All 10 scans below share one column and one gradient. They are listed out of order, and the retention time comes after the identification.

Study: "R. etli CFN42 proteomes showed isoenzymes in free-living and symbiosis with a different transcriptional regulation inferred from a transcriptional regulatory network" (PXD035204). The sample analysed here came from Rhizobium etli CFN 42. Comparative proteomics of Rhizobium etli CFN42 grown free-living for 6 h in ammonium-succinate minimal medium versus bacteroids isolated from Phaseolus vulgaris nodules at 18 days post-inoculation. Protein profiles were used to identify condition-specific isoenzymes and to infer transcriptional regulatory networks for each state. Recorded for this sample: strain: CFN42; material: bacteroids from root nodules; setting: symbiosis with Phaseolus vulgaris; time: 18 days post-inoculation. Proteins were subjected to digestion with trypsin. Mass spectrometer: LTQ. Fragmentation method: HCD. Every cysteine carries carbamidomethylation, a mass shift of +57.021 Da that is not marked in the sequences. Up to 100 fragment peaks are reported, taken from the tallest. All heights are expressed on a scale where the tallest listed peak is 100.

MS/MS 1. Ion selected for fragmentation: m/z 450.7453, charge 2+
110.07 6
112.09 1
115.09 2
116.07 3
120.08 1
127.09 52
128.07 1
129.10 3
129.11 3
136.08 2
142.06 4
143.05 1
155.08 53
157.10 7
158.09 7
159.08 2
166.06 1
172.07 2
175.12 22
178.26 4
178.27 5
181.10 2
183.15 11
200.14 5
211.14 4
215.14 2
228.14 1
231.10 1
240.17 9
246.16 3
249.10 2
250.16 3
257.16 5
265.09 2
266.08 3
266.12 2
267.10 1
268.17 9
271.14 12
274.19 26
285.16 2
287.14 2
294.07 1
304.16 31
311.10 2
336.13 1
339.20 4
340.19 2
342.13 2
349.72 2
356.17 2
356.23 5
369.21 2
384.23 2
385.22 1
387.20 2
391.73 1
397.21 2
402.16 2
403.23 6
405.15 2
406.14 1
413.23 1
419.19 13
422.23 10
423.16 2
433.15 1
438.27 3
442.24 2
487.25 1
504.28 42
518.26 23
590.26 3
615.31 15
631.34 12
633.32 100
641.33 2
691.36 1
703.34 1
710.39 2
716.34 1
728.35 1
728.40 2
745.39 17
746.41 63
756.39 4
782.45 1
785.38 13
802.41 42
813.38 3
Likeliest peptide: GPIETEVR (prob. 0.99)
Fragment ions:
| m/z | ion |
|---|---|
| 112.09 | imm(R-NH3) |
| 127.09 | a2 |
| 155.08 | b2 |
| 158.09 | y1-NH3 |
| 175.12 | y1 |
| 183.15 | PI-CO internal |
| 211.14 | PI internal |
| 231.10 | ET internal |
| 240.17 | a3 |
| 250.16 | b3-H2O |
| 257.16 | y2-NH3 |
| 268.17 | b3 |
| 274.19 | y2 |
| 340.19 | PIE internal |
| 369.21 | a4 |
| 385.22 | y3-H2O |
| 397.21 | b4 |
| 403.23 | y3 |
| 413.23 | y7-H2O²⁺ |
| 422.23 | y7²⁺ |
| 442.24 | precursor-NH3²⁺ |
| 487.25 | y4-NH3 |
| 504.28 | y4 |
| 615.31 | y5-H2O |
| 633.32 | y5 |
| 728.40 | y6-H2O |
| 746.41 | y6 |
Further peaks fit a co-eluting peptide: VGNLVDER [z=2] - b2 157.10, b3 271.14, y2 304.16, b4 384.23, y3 419.19, y4 518.26, y5 631.34, y6 745.39, y7 802.41
Elution time: 45.4 minutes

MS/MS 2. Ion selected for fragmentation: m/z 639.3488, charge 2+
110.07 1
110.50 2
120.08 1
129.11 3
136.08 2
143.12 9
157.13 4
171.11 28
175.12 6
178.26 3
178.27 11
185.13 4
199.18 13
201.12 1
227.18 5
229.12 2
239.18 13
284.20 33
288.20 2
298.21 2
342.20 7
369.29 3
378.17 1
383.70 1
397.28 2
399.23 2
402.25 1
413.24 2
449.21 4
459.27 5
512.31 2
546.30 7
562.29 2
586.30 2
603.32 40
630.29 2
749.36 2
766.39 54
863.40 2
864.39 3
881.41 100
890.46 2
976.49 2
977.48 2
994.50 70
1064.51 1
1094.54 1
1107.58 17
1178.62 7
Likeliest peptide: VAIIDYGSGNLR (prob. 0.99)
Fragment ions:
| m/z | ion |
|---|---|
| 136.08 | imm(Y) |
| 143.12 | a2 |
| 157.13 | AI-CO internal |
| 171.11 | b2 |
| 175.12 | y1 |
| 185.13 | AI internal |
| 199.18 | II-CO internal |
| 201.12 | ID-CO internal |
| 227.18 | II internal |
| 229.12 | ID internal |
| 284.20 | b3 |
| 288.20 | y2 |
| 298.21 | AII internal |
| 342.20 | IID internal |
| 369.29 | a4 |
| 383.70 | y7²⁺ |
| 397.28 | b4 |
| 402.25 | y3 |
| 413.24 | AIID internal |
| 449.21 | IDYG internal |
| 459.27 | y4 |
| 512.31 | b5 |
| 546.30 | y5 |
| 586.30 | y6-NH3 |
| 603.32 | y6 |
| 749.36 | y7-NH3 |
| 766.39 | y7 |
| 863.40 | y8-H2O |
| 864.39 | y8-NH3 |
| 881.41 | y8 |
| 976.49 | y9-H2O |
| 977.48 | y9-NH3 |
| 994.50 | y9 |
| 1107.58 | y10 |
| 1178.62 | y11 |
Elution time: 103.8 minutes

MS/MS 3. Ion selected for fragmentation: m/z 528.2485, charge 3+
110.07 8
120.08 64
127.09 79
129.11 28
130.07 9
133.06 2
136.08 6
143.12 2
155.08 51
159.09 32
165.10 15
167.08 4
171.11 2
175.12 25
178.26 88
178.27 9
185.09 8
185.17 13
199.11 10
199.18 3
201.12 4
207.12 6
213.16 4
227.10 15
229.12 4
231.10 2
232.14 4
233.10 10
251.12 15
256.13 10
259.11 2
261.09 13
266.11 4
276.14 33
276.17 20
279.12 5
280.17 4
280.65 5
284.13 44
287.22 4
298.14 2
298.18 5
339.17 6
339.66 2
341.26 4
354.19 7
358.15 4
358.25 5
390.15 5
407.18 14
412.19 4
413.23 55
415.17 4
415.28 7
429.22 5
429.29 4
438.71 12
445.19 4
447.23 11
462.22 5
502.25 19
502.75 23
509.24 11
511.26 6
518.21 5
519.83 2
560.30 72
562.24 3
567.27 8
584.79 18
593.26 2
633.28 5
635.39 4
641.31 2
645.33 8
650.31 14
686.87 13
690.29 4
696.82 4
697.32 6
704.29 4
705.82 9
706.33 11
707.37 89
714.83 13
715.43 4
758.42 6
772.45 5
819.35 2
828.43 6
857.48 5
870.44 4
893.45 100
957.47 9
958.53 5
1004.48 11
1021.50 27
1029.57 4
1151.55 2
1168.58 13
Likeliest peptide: GPEMFQWFFHTR (prob. 0.99)
Fragment ions:
| m/z | ion |
|---|---|
| 110.07 | imm(H) |
| 120.08 | imm(F) |
| 127.09 | a2 |
| 155.08 | b2 |
| 159.09 | imm(W) |
| 175.12 | y1 |
| 199.11 | PE-CO internal |
| 207.12 | y3²⁺ |
| 227.10 | PE internal |
| 233.10 | EM-CO internal |
| 251.12 | MF-CO internal |
| 256.13 | a3 |
| 261.09 | EM internal |
| 266.11 | b3-H2O |
| 276.14 | FQ internal |
| 276.17 | y2 |
| 279.12 | MF internal |
| 280.65 | y4²⁺ |
| 284.13 | b3 |
| 354.19 | y5²⁺ |
| 358.15 | PEM internal |
| 407.18 | MFQ internal |
| 413.23 | y3 |
| 415.17 | b4 |
| 438.71 | y6-NH3²⁺ |
| 447.23 | y6²⁺ |
| 462.22 | FQW internal |
| 502.25 | y7-H2O²⁺ |
| 502.75 | y7-NH3²⁺ |
| 509.24 | y11³⁺ |
| 511.26 | y7²⁺ |
| 560.30 | y4 |
| 562.24 | b5 |
| 584.79 | y8²⁺ |
| 593.26 | MFQW internal |
| 633.28 | PEMFQ internal |
| 641.31 | y9-H2O²⁺ |
| 650.31 | y9²⁺ |
| 690.29 | b6 |
| 705.82 | y10-H2O²⁺ |
| 706.33 | y10-H2O²⁺ M+1 |
| 707.37 | y5 |
| 714.83 | y10²⁺ |
| 819.35 | PEMFQW internal |
| 893.45 | y6 |
| 1004.48 | y7-NH3 |
| 1021.50 | y7 |
| 1151.55 | y8-NH3 |
| 1168.58 | y8 |
Elution time: 158.4 minutes

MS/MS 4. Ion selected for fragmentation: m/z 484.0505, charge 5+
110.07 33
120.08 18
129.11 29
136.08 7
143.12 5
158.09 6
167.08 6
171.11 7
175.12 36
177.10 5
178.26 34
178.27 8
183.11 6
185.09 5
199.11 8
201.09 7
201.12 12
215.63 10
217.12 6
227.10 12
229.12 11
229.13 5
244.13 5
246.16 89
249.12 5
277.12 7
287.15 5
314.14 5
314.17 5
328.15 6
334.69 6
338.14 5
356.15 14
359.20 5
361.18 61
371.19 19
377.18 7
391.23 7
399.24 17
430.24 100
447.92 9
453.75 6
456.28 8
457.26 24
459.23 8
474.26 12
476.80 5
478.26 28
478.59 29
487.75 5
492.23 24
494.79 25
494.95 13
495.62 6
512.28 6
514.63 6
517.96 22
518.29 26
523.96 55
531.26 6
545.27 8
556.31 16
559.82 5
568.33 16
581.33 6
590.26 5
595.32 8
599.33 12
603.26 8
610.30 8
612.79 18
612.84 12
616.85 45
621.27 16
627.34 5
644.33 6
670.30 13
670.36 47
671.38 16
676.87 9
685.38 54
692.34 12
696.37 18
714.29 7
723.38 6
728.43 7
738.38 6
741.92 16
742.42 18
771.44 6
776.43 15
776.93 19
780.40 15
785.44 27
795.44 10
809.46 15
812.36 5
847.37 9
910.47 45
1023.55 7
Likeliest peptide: ANDRPRPVVLNHLSPEEMDAR (prob. 0.99)
Fragment ions:
| m/z | ion |
|---|---|
| 110.07 | imm(H) |
| 158.09 | a2 |
| 175.12 | y1 |
| 229.13 | y2-NH3 |
| 246.16 | y2 |
| 314.14 | SPE internal |
| 338.14 | PEE-H2O internal |
| 356.15 | PEE internal |
| 361.18 | y3 |
| 453.75 | b8²⁺ |
| 457.26 | b12³⁺ |
| 492.23 | y4 |
| 494.95 | b13³⁺ |
| 523.96 | b14³⁺ |
| 556.31 | b15³⁺ |
| 559.82 | b10²⁺ |
| 599.33 | b16³⁺ |
| 603.26 | y5-H2O |
| 616.85 | b11²⁺ |
| 621.27 | y5 |
| 676.87 | b12-NH3²⁺ |
| 685.38 | b12²⁺ |
| 741.92 | b13²⁺ |
| 742.42 | b13²⁺ M+1 |
| 776.43 | b14-H2O²⁺ |
| 776.93 | b14-H2O²⁺ M+1 |
| 785.44 | b14²⁺ |
| 847.37 | y7 |
Elution time: 78.0 minutes

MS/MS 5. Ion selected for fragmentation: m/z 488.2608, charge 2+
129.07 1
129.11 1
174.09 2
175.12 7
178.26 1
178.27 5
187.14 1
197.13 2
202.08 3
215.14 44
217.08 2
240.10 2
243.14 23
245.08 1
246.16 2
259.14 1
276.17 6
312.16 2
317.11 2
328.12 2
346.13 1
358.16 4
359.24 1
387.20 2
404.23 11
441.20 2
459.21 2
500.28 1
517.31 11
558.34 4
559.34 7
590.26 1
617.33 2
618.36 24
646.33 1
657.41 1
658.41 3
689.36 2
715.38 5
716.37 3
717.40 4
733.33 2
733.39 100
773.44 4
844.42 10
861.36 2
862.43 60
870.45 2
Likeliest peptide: IEDTLQTR (prob. 0.99)
Fragment ions:
| m/z | ion |
|---|---|
| 175.12 | y1 |
| 215.14 | a2 |
| 217.08 | DT internal |
| 243.14 | b2 |
| 245.08 | ED internal |
| 259.14 | y2-NH3 |
| 276.17 | y2 |
| 328.12 | EDT-H2O internal |
| 346.13 | EDT internal |
| 358.16 | b3 |
| 387.20 | y3-NH3 |
| 404.23 | y3 |
| 441.20 | b4-H2O |
| 459.21 | b4 |
| 500.28 | y4-NH3 |
| 517.31 | y4 |
| 618.36 | y5 |
| 715.38 | y6-H2O |
| 733.39 | y6 |
| 844.42 | y7-H2O |
| 862.43 | y7 |
Elution time: 44.8 minutes

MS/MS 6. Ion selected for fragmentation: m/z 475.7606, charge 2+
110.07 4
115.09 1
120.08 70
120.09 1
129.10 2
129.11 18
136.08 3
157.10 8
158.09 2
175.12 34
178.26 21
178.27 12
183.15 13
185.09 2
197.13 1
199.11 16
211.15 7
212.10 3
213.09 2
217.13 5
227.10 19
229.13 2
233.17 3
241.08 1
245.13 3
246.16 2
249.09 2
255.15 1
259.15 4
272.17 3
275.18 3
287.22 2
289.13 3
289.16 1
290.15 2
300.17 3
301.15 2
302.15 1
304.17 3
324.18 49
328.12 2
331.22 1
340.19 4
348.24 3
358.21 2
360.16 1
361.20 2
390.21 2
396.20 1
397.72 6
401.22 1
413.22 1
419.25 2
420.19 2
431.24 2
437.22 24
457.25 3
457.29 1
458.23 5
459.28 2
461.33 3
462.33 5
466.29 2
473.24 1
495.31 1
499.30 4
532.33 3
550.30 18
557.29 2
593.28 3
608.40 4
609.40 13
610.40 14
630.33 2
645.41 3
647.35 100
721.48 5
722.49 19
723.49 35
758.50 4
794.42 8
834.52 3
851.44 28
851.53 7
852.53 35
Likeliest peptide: VGFPIFDR (prob. 0.99)
Fragment ions:
| m/z | ion |
|---|---|
| 120.08 | imm(F) |
| 129.10 | a2 |
| 157.10 | b2 |
| 158.09 | y1-NH3 |
| 175.12 | y1 |
| 183.15 | PI-CO internal |
| 211.15 | PI internal |
| 217.13 | FP-CO internal |
| 245.13 | FP internal |
| 290.15 | y2 |
| 302.15 | GFP internal |
| 304.17 | b3 |
| 324.18 | y5²⁺ |
| 358.21 | FPI internal |
| 397.72 | y6²⁺ |
| 401.22 | b4 |
| 420.19 | y3-NH3 |
| 437.22 | y3 |
| 473.24 | PIFD internal |
| 550.30 | y4 |
| 630.33 | y5-NH3 |
| 647.35 | y5 |
| 794.42 | y6 |
| 851.44 | y7 |
Elution time: 129.4 minutes

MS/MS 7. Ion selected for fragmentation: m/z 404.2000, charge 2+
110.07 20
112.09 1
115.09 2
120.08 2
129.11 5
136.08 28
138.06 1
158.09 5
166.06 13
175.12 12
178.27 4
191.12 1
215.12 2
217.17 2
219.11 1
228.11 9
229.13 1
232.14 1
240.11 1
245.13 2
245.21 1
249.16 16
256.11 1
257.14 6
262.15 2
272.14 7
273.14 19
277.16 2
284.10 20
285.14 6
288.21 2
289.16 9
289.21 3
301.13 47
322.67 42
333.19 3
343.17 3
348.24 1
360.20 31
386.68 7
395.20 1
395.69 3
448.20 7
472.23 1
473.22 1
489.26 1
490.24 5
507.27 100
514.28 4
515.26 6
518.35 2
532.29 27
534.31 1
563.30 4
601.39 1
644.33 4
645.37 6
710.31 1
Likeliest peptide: YHFAGGR (prob. 0.99)
Fragment ions:
| m/z | ion |
|---|---|
| 110.07 | imm(H) |
| 112.09 | imm(R-NH3) |
| 120.08 | imm(F) |
| 136.08 | imm(Y) |
| 158.09 | y1-NH3 |
| 175.12 | y1 |
| 191.12 | FA-CO internal |
| 215.12 | y2-NH3 |
| 219.11 | FA internal |
| 232.14 | y2 |
| 257.14 | HF-CO internal |
| 272.14 | y3-NH3 |
| 273.14 | a2 |
| 285.14 | HF internal |
| 289.16 | y3 |
| 301.13 | b2 |
| 322.67 | y6²⁺ |
| 343.17 | y4-NH3 |
| 360.20 | y4 |
| 395.20 | precursor-H2O²⁺ |
| 395.69 | precursor-NH3²⁺ |
| 448.20 | b3 |
| 490.24 | y5-NH3 |
| 507.27 | y5 |
| 644.33 | y6 |
Elution time: 32.4 minutes

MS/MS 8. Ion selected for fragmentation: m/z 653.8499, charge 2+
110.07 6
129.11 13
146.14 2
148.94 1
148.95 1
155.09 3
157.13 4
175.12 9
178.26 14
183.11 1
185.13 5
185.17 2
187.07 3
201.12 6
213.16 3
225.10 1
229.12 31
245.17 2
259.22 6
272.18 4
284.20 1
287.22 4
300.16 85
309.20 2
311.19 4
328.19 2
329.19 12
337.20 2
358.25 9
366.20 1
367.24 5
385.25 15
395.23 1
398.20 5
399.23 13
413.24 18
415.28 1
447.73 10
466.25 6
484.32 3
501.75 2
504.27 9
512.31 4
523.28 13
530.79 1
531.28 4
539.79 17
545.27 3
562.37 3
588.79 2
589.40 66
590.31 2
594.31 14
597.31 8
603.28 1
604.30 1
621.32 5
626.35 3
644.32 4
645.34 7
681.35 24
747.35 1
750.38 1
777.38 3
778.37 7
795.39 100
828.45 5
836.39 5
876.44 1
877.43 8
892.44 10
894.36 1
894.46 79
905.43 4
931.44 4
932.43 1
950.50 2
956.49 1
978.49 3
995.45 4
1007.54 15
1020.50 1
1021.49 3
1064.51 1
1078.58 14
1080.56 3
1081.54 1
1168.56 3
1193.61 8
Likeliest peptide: IDALVNSAGHGPR (prob. 0.99)
Fragment ions:
| m/z | ion |
|---|---|
| 110.07 | imm(H) |
| 157.13 | AL-CO internal |
| 175.12 | y1 |
| 185.13 | AL internal |
| 185.17 | LV-CO internal |
| 187.07 | DA internal |
| 201.12 | a2 |
| 213.16 | LV internal |
| 229.12 | b2 |
| 272.18 | y2 |
| 284.20 | ALV internal |
| 300.16 | b3 |
| 329.19 | y3 |
| 385.25 | a4 |
| 395.23 | b4-H2O |
| 398.20 | y8²⁺ |
| 399.23 | DALV internal |
| 413.24 | b4 |
| 447.73 | y9²⁺ |
| 466.25 | y4 |
| 484.32 | a5 |
| 504.27 | y10²⁺ |
| 512.31 | b5 |
| 523.28 | y5 |
| 530.79 | y11-H2O²⁺ |
| 531.28 | y11-NH3²⁺ |
| 539.79 | y11²⁺ |
| 588.79 | y12-NH3²⁺ |
| 594.31 | y6 |
| 597.31 | y12²⁺ |
| 626.35 | b6 |
| 645.34 | precursor-NH3²⁺ |
| 681.35 | y7 |
| 777.38 | y8-H2O |
| 778.37 | y8-NH3 |
| 795.39 | y8 |
| 876.44 | y9-H2O |
| 877.43 | y9-NH3 |
| 894.46 | y9 |
| 1007.54 | y10 |
| 1078.58 | y11 |
| 1193.61 | y12 |
Elution time: 50.3 minutes

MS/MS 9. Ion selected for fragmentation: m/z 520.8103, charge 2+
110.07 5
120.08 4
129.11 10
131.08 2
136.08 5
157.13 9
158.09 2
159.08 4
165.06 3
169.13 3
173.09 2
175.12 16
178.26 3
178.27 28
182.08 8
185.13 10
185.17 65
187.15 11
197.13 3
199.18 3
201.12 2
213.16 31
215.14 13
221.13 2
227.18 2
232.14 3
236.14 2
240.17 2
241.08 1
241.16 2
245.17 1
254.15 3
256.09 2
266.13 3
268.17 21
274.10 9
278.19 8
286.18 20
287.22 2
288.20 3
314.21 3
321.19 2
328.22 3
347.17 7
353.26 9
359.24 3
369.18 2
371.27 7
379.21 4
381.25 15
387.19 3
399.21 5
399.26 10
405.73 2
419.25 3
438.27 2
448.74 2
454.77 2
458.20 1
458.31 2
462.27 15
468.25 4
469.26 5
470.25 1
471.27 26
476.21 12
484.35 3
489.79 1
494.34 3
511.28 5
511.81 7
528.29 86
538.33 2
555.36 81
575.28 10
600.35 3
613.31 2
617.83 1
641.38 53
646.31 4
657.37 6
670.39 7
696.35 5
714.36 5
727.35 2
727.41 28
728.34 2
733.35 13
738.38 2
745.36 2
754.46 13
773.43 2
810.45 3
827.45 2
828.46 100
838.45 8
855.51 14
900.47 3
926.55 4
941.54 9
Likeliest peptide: VLTGDPVALR (prob. 0.99)
Fragment ions:
| m/z | ion |
|---|---|
| 131.08 | TG-CO internal |
| 158.09 | y1-NH3 |
| 159.08 | TG internal |
| 169.13 | PV-CO internal |
| 175.12 | y1 |
| 185.17 | a2 |
| 187.15 | LT-CO internal |
| 197.13 | PV internal |
| 213.16 | b2 |
| 215.14 | LT internal |
| 256.09 | TGD-H2O internal |
| 268.17 | PVA internal |
| 274.10 | TGD internal |
| 278.19 | y5²⁺ |
| 288.20 | y2 |
| 314.21 | b3 |
| 359.24 | y3 |
| 369.18 | GDPV internal |
| 381.25 | PVAL internal |
| 387.19 | LTGD internal |
| 405.73 | y8-H2O²⁺ |
| 458.31 | y4 |
| 462.27 | y9-H2O²⁺ |
| 468.25 | b5-H2O |
| 511.81 | precursor-H2O²⁺ |
| 538.33 | y5-NH3 |
| 555.36 | y5 |
| 670.39 | y6 |
| 727.41 | y7 |
| 810.45 | y8-H2O |
| 828.46 | y8 |
| 941.54 | y9 |
Further peaks fit a co-eluting peptide: LATLIGPAAGR [z=2] - b2 185.13, y2 232.14, b3 286.18, b4 399.26, y5 471.27, y6 528.29, y7 641.38, y8 754.46, y9 855.51, y10 926.55
Elution time: 87.2 minutes

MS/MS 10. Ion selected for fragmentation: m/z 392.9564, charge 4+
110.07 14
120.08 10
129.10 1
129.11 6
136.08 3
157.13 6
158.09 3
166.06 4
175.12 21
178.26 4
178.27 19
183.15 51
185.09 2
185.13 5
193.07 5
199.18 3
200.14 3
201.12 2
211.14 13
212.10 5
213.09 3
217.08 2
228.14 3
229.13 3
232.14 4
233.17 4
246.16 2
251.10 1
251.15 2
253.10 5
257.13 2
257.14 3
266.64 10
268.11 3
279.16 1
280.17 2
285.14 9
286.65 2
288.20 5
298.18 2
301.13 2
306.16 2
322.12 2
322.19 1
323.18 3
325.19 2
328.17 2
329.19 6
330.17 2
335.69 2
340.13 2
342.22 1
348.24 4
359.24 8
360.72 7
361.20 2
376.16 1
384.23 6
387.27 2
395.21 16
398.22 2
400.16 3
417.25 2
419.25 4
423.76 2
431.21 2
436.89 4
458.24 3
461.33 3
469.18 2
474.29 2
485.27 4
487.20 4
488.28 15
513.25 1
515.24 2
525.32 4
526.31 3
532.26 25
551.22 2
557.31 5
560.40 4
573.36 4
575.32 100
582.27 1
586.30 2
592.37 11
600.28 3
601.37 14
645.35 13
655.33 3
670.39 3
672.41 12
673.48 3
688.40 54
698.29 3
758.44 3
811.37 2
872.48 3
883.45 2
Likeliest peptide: LFHDSPNILHYGR (prob. 0.99)
Fragment ions:
| m/z | ion |
|---|---|
| 110.07 | imm(H) |
| 120.08 | imm(F) |
| 136.08 | imm(Y) |
| 158.09 | y1-NH3 |
| 175.12 | y1 |
| 232.14 | y2 |
| 233.17 | a2 |
| 257.13 | b4²⁺ |
| 266.64 | y4²⁺ |
| 322.12 | HDS-H2O internal |
| 323.18 | y5²⁺ |
| 325.19 | PNI internal |
| 340.13 | HDS internal |
| 395.21 | y3 |
| 398.22 | b3 |
| 400.16 | FHD internal |
| 436.89 | y11³⁺ |
| 485.27 | y8²⁺ |
| 487.20 | FHDS internal |
| 513.25 | b4 |
| 515.24 | y4-NH3 |
| 532.26 | y4 |
| 582.27 | b5-H2O |
| 586.30 | y10²⁺ |
| 600.28 | b5 |
| 645.35 | y5 |
| 758.44 | y6 |
| 811.37 | b7 |
| 872.48 | y7 |
Elution time: 83.8 minutes